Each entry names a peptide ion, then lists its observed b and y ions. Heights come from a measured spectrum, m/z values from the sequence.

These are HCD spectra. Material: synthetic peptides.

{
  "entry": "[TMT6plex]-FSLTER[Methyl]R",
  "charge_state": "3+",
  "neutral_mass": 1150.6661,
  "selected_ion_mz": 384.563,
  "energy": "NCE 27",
  "masses": [173.121,175.119,237.643,288.167,344.709,345.236,377.239,388.225,464.271,474.278,489.285,575.326,577.355,678.402,775.442,807.445],
  "heights": [1000,410,50,60,30,60,120,130,530,50,270,30,210,60,10,200],
  "ion": ["y2²⁺","y1","y3²⁺","y4²⁺","y5²⁺","y2","b1","y6²⁺","b2","y3","b6²⁺","y4","b3","b4","y6","b5"]
}

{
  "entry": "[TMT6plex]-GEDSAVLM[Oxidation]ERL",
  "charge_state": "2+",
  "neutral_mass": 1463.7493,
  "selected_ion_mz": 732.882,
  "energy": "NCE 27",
  "masses": [288.203,416.234,531.261,667.335,689.330,788.399,901.483,934.503],
  "heights": [250,125,1000,375,125,250,125,500],
  "ion": ["y2","b2","b3","b10²⁺","b5","b6","b7","y8"]
}

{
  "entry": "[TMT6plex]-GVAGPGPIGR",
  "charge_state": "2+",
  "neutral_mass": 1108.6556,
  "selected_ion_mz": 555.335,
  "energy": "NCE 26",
  "masses": [175.119,232.140,287.192,386.260,442.277,457.297,514.319],
  "heights": [930,210,510,910,130,830,1000],
  "ion": ["y1","y2","b1","b2","y4","b3","b4"]
}

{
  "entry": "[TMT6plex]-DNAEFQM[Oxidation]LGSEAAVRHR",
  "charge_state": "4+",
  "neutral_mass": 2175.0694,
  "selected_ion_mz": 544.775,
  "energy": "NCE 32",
  "masses": [175.119,312.178,345.197,355.214,414.884,419.736,457.570,459.240,463.252,491.762,506.593,530.277,548.305,621.822,659.320,685.852,709.422,759.386,806.388,916.447,934.447],
  "heights": [180,40,30,80,20,20,20,180,100,1000,40,430,930,620,960,160,20,90,170,10,70],
  "ion": ["y1","y2","b1","y6²⁺","y11³⁺","y7²⁺","y12³⁺","b2","y8²⁺","y9²⁺","y13³⁺","b3","y10²⁺","y11²⁺","b4","y12²⁺","y6","y13²⁺","b5","y16²⁺","b6"]
}

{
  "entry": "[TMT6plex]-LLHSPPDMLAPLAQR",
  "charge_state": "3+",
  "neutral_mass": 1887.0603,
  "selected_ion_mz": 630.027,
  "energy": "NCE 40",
  "masses": [175.119,292.679,297.202,303.178,340.718,343.254,374.215,389.245,456.338,487.299,495.285,556.300,560.805,584.352,593.397,604.826,655.389,680.429,701.392,768.473,899.513,989.562,1014.540,1111.593,1208.646],
  "heights": [210,40,130,30,150,920,60,100,1000,90,150,10,10,440,270,40,290,240,10,170,180,10,100,210,20],
  "ion": ["y1","y5²⁺","b3²⁺","y2","b4²⁺","b1","y3","b5²⁺","b2","y4","b7²⁺","y10²⁺","b8²⁺","y5","b3","y11²⁺","y6","b4","b11²⁺","y7","y8","b7","y9","y10","y11"]
}

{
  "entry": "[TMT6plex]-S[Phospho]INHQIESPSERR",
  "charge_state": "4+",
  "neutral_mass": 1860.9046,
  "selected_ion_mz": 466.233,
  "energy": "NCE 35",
  "masses": [166.114,175.119,322.677,331.220,366.193,381.181,397.169,413.546,430.715,445.210,487.257,501.752,551.286,619.815,624.296,731.379,733.379,761.354],
  "heights": [160,510,160,110,600,170,90,270,350,170,1000,80,610,100,200,50,40,60],
  "ion": ["y2²⁺","y1","y5²⁺","y2","y6²⁺","b4²⁺","b1","y10³⁺","y7²⁺","b5²⁺","y8²⁺","b6²⁺","y9²⁺","y10²⁺","b3","y6","y12²⁺","b4"]
}

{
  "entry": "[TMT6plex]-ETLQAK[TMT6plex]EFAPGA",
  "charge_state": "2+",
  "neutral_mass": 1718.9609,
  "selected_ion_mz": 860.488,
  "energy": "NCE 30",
  "masses": [244.129,315.166,359.213,460.260,565.353,573.345,629.874,701.403,703.408,738.927,772.440,787.453,815.964,948.535,1019.572,1129.698,1147.631,1258.741,1260.715,1361.763,1405.809,1476.846],
  "heights": [120,30,60,30,40,40,140,30,310,1000,40,30,50,20,20,10,20,20,10,20,30,30],
  "ion": ["y3","y4","b1","b2","b6²⁺","b3","b7²⁺","b4","b8²⁺","b9²⁺","b5","b10²⁺","b11²⁺","y7","y8","b6","y9","b7","y10","y11","b8","b9"]
}